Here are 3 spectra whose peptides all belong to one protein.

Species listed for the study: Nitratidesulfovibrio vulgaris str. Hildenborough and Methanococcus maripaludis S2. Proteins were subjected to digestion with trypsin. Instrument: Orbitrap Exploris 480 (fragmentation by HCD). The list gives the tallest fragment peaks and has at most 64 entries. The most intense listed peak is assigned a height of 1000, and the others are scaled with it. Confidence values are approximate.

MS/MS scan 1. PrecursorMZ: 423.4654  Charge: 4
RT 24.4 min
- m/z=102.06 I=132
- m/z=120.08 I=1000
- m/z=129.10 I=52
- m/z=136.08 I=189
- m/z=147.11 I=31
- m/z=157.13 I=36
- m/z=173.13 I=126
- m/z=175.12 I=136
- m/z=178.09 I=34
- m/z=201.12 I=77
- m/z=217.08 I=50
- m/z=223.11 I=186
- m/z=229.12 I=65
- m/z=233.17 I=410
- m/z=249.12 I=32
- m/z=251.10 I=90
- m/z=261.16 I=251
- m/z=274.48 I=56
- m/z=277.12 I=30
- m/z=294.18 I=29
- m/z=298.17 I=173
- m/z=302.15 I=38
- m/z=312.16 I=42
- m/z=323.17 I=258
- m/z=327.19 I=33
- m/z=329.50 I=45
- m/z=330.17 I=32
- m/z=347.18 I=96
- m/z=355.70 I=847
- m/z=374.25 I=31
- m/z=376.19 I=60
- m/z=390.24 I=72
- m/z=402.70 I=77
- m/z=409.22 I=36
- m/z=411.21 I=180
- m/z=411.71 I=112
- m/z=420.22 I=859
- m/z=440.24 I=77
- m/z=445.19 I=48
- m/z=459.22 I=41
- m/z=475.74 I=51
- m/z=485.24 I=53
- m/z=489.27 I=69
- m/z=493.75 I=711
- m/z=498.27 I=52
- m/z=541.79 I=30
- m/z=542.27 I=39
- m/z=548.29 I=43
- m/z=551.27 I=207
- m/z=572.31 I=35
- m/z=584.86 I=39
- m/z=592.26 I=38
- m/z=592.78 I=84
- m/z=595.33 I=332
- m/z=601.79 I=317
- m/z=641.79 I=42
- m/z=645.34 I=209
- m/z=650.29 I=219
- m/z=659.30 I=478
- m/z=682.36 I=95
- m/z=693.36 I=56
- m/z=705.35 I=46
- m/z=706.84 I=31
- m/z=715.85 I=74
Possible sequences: {"LFLDTDFEGGRHQR": 0.99}
Fragment ions:
  175.12 y1 +R
  440.24 y3 +HQ
  327.19 y5++ +GR
  355.70 y6++ +G
  420.22 y7++ +E
  493.75 y8++ +F
  329.50 y8+++
  551.27 y9++ +D
  601.79 y10++ +T
  659.30 y11++ +D
  715.85 y12++ +L
  261.16 b2 +LF
  374.25 b3 +L
  489.27 b4 +D
  705.35 b6 +TD
  693.36 y6-NH3
  347.18 y6-NH3++
  411.21 y7-H2O++
  411.71 y7-NH3++
  485.24 y8-NH3++
  592.78 y10-H2O++
  650.29 y11-H2O++
  706.84 y12-H2O++
  572.31 b5-H2O
  233.17 a2
  201.12 internal LD-CO
  217.08 internal DT
  229.12 internal LD
  249.12 internal FE-CO
  277.12 internal FE
  312.16 internal LDT-H2O
  330.17 internal LDT
  376.19 internal FLD
  445.19 internal LDTD
  102.06 Imm-E
  120.08 Imm-F

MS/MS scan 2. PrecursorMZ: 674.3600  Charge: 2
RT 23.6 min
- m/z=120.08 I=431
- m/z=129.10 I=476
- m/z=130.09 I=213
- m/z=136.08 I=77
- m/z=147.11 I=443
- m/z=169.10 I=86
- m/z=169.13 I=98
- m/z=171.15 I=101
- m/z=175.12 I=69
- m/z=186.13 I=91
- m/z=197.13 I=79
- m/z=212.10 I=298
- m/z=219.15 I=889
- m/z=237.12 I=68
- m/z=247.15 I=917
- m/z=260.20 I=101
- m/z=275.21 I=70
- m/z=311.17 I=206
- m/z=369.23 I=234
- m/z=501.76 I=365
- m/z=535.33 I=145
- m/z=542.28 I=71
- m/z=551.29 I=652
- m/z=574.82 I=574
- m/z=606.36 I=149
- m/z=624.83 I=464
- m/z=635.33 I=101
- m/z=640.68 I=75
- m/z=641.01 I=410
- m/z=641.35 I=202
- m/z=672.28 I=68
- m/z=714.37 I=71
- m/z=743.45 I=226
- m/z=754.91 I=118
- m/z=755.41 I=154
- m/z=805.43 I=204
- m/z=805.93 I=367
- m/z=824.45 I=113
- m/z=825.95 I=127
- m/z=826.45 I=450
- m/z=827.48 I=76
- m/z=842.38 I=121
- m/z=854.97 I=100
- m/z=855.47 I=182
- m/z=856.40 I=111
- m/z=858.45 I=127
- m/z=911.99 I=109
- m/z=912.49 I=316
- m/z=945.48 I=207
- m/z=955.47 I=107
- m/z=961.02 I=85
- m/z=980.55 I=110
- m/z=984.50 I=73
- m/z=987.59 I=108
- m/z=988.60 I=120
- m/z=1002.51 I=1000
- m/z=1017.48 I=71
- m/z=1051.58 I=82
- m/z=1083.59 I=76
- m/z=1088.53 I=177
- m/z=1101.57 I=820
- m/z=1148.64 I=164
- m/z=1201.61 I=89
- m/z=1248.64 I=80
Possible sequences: {"VFVGSDHAGFALK": 0.99}
Fragment ions:
  147.11 y1 +K
  260.20 y2 +L
  535.33 y5 +GFA
  606.36 y6 +A
  858.45 y8 +DH
  945.48 y9 +S
  1002.51 y10 +G
  501.76 y10++
  1101.57 y11 +V
  551.29 y11++
  1248.64 y12 +F
  624.83 y12++
  247.15 b2 +VF
  1017.48 b10
  1088.53 b11 +A
  1201.61 b12 +L
  129.10 y1-H2O
  130.09 y1-NH3
  984.50 y10-H2O
  542.28 y11-H2O++
  219.15 a2
  120.08 Imm-F

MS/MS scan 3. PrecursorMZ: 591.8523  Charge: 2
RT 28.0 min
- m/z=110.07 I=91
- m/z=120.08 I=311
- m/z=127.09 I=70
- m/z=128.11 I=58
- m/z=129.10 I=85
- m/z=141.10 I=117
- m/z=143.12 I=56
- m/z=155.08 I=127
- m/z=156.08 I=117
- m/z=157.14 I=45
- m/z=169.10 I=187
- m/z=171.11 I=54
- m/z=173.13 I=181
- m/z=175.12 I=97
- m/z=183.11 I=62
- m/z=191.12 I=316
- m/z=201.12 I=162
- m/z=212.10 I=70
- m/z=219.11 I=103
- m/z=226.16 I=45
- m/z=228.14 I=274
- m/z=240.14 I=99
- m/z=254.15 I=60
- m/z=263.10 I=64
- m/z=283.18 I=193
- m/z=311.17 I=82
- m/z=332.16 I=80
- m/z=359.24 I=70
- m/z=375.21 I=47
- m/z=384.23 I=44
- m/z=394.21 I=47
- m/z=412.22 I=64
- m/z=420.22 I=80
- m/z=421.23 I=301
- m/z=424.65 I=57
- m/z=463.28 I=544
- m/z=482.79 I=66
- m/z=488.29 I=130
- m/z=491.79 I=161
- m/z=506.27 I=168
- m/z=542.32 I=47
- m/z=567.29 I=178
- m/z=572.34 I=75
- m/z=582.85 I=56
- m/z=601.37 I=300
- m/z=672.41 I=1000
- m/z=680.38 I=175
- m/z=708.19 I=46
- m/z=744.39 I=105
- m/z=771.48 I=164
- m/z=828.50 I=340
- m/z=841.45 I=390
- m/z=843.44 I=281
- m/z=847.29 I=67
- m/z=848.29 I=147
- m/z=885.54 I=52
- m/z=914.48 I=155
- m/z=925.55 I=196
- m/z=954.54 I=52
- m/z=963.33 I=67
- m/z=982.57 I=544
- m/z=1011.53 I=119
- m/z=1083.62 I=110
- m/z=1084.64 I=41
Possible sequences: {"VTGPGVALELAR": 0.99}
Fragment ions:
  175.12 y1 +R
  359.24 y3 +LA
  488.29 y4 +E
  601.37 y5 +L
  672.41 y6 +A
  771.48 y7 +V
  828.50 y8 +G
  925.55 y9 +P
  463.28 y9++
  982.57 y10 +G
  491.79 y10++
  1083.62 y11 +T
  542.32 y11++
  201.12 b2 +VT
  412.22 b5 +GPG
  482.79 y10-H2O++
  183.11 b2-H2O
  240.14 b3-H2O
  394.21 b5-H2O
  173.13 a2
  582.85 prec-H2O++
  127.09 internal GP-CO
  143.12 internal VA-CO
  155.08 internal GP
  171.11 internal VA
  212.10 internal GPG
  228.14 internal GVA
  254.15 internal PGV
  311.17 internal GPGV

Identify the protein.
Ribose 5-phosphate isomerase, putative (DVU_1580, Q72BQ4, Nitratidesulfovibrio vulgaris).

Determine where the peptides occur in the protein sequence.
VFVGSDHAGFALK (5-17), VTGPGVALELAR (111-122), LFLDTDFEGGRHQR (123-136).

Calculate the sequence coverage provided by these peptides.
39 of 147 amino acid residues (27%).